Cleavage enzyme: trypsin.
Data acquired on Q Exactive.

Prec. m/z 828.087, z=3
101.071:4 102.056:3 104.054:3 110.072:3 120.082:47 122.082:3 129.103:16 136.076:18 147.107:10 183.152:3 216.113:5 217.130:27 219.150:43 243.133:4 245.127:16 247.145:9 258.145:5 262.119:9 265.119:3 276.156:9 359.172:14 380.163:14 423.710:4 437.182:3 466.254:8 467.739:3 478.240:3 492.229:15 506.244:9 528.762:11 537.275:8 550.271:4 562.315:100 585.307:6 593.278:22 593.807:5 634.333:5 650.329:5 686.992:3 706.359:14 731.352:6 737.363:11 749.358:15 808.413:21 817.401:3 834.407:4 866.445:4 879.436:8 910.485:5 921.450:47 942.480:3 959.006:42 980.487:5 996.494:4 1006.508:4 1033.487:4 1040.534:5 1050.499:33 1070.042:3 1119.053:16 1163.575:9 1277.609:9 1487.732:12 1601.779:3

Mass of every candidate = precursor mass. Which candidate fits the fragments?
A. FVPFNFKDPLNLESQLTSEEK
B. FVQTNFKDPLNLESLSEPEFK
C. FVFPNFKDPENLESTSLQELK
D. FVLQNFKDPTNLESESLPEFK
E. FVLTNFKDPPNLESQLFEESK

Candidate A. How many b and y ions does each candidate match? 13 for A, 4 for B, 3 for C, 2 for D and 2 for E.

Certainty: confident
Assigned peaks:
Imm-F 120.082
y8 921.450
a2 219.150
y9 1050.499
y5 593.278
y1-H2O 129.103
int PFNFKD 749.358
y4 492.229
int PFN 359.172
y6 706.359
y13 1487.732
y2 276.156
y10 1163.575
b2 247.145
y11 1277.609
int PFNFK 634.333
y2-H2O 258.145
Imm-Q 101.071
y17++ 996.494
y7 834.407
y9-NH3 1033.487
y18++ 1070.042
y7-NH3 817.401
Imm-E 102.056